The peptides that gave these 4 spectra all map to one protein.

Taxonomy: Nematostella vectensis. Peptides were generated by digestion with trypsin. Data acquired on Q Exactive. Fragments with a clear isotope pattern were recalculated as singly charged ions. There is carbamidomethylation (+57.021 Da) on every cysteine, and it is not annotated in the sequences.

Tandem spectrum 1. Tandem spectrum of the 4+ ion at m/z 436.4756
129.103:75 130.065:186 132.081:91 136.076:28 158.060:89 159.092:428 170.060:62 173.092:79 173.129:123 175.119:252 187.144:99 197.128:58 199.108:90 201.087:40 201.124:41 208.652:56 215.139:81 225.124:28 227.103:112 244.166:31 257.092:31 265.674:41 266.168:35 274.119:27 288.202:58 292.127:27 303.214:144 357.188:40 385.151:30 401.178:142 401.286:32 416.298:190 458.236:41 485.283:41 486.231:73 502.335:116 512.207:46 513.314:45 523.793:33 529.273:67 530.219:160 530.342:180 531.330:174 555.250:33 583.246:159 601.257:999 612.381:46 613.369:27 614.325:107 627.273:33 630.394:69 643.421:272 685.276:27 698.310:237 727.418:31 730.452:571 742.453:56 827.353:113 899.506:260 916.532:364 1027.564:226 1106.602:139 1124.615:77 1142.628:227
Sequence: AEREDPEWSLNIKR, probability 0.99
Peak labels: y1 +R 175.119; y2 +K 303.214; y3 +I 416.298; y3^2+ 208.652; y4 +N 530.342; y4^2+ 265.674; y5 +L 643.421; y6 +S 730.452; y7 +W 916.532; y9 +PE 1142.628; b2 +AE 201.087; b3 +R 357.188; b4 +E 486.231; b5 +D 601.257; b6 +P 698.310; b7 +E 827.353; y4-17 513.314; y7-17 899.506; y8-18 1027.564; y9-18 1124.615; b5-18 583.246; b5-18^2+ 292.127; a2 173.092; a4 458.236; int. SL-28 173.129; int. PE-28 199.108; int. SL 201.124; int. PE 227.103; int. WS 274.119; int. RED 401.178; int. ERED 530.219; imm W 159.092

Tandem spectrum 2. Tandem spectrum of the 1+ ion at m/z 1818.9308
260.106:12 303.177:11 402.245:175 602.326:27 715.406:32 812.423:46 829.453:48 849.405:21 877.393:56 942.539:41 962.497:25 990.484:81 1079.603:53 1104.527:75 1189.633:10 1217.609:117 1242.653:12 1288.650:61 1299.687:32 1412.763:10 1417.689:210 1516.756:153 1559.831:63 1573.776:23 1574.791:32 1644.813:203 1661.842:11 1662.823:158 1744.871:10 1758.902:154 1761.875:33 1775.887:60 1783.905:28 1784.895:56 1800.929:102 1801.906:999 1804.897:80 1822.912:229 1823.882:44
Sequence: MQFLGYHLNIAEVGAR, probability 0.99
Peak labels: y3 +GAR 303.177; y4 +V 402.245; y6 +AE 602.326; y7 +I 715.406; y8 +N 829.453; y9 +L 942.539; y10 +H 1079.603; y11 +Y 1242.653; y12 +G 1299.687; y13 +L 1412.763; y14 +F 1559.831; b2 +MQ 260.106; b7 877.393; b8 +L 990.484; b9 +N 1104.527; b10 +I 1217.609; b11 +A 1288.650; b12 +E 1417.689; b13 +V 1516.756; b14 +G 1573.776; b15 +A 1644.813; y8-17 812.423; a7 849.405; precursor-18 1800.929; precursor-17 1801.906; b14 isotope 1574.791

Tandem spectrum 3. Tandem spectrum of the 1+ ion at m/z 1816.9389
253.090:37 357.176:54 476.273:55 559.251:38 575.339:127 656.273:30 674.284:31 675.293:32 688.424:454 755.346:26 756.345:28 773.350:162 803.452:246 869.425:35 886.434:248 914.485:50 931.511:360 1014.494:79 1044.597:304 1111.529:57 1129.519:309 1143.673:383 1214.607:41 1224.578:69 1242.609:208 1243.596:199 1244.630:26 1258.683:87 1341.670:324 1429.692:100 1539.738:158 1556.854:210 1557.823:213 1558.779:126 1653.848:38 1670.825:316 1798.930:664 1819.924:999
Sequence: MEGLQDVIQDIVSEIK, probability 0.99
Peak labels: y4 476.273; y5 +V 575.339; y6 +I 688.424; y7 +D 803.452; y8 +Q 931.511; y9 +I 1044.597; y10 +V 1143.673; y11 +D 1258.683; y14 +GLQ 1556.854; b5 559.251; b6 +D 674.284; b7 +V 773.350; b8 +I 886.434; b9 +Q 1014.494; b10 +D 1129.519; b11 +I 1242.609; b12 +V 1341.670; b15 +SEI 1670.825; y8-17 914.485; b14-18 1539.738; a11 1214.607; precursor-18 1798.930; int. LQD 357.176

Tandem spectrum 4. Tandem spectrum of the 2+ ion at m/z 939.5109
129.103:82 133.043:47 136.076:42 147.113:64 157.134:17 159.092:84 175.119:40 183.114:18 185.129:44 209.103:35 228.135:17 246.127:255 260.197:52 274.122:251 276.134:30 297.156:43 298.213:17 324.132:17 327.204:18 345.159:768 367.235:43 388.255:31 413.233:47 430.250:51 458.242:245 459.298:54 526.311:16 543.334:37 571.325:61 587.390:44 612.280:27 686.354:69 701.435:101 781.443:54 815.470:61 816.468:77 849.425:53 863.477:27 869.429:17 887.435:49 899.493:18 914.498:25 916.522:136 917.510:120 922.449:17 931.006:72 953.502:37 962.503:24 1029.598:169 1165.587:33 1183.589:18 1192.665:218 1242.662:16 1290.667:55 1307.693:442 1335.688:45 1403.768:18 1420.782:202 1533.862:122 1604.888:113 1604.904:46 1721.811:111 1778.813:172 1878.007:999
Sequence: CLALLDYLTNNKAQLK, probability 0.99
Peak labels: y1 +K 147.113; y2 +L 260.197; y3 +Q 388.255; y4 +A 459.298; y5 +K 587.390; y6 +N 701.435; y7 +N 815.470; y8 +T 916.522; y9 +L 1029.598; y10 +Y 1192.665; y11 +D 1307.693; y12 +L 1420.782; y13 +L 1533.862; y14 +A 1604.904; b2 +CL 274.122; b3 +A 345.159; b4 +L 458.242; b5 +L 571.325; b6 +D 686.354; b7 +Y 849.425; b8 +L 962.503; y1-18 129.103; y8-17 899.493; y11-17 1290.667; y12-17 1403.768; a1 133.043; a2 246.127; a4 430.250; a5 543.334; precursor-17^2+ 931.006; precursor 1878.007; int. LA-28 157.134; int. LA 185.129; int. LAL 298.213; imm Y 136.076

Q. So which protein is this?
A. Vitellogenin (NEMVEDRAFT_v1g205229, A7S177).

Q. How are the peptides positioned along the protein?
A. CLALLDYLTNNKAQLK (48-63), AEREDPEWSLNIKR (192-205), MQFLGYHLNIAEVGAR (752-767), MEGLQDVIQDIVSEIK (768-783).

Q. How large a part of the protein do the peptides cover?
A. 4% of the sequence (62 out of 1488 residues).